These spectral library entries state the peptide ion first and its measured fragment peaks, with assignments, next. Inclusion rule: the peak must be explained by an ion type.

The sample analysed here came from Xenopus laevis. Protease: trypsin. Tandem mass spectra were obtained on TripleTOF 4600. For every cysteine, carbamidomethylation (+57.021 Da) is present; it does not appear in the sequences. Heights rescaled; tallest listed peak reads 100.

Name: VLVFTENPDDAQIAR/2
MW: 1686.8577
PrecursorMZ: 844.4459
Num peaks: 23
213.159 37 b(2)+
312.235 22 b(3)+
348.195 11 VFT internal
359.239 11 y(3)+
487.308 6 y(4)+
558.340 54 y(5)+
560.349 5 b(5)+
673.375 33 y(6)+
689.380 3 b(6)+
770.374 3 y(7)-H2O+
786.401 3 b(7)-NH3+
788.405 3 y(7)+
803.446 3 b(7)+
867.448 3 y(8)-H2O+
868.433 9 y(8)-NH3+
885.457 100 y(8)+
999.495 69 y(9)+
1128.553 32 y(10)+
1211.590 5 y(11)-H2O+
1229.594 48 y(11)+
1359.652 3 y(12)-NH3+
1376.679 33 y(12)+
1475.711 8 y(13)+
Chance of being right: 99%

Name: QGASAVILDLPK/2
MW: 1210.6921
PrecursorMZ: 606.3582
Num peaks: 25
239.117 9 b(3)-H2O+
240.096 20 b(3)-NH3+
244.166 72 y(2)+
257.125 16 b(3)+
326.146 7 b(4)-H2O+
327.129 17 b(4)-NH3+
342.207 19 ILD internal
357.249 25 y(3)+
397.184 10 b(5)-H2O+
398.172 26 b(5)-NH3+
441.272 17 VILD internal
472.280 20 y(4)+
514.252 3 b(6)+
585.366 46 y(5)+
609.335 38 b(7)-H2O+
698.453 100 y(6)+
722.423 7 b(8)-H2O+
797.519 80 y(7)+
837.457 54 b(9)-H2O+
868.556 29 y(8)+
938.581 3 y(9)-NH3+
950.549 23 b(10)-H2O+
955.592 32 y(9)+
1026.633 18 y(10)+
1211.710 12 precursor+
Chance of being right: 99%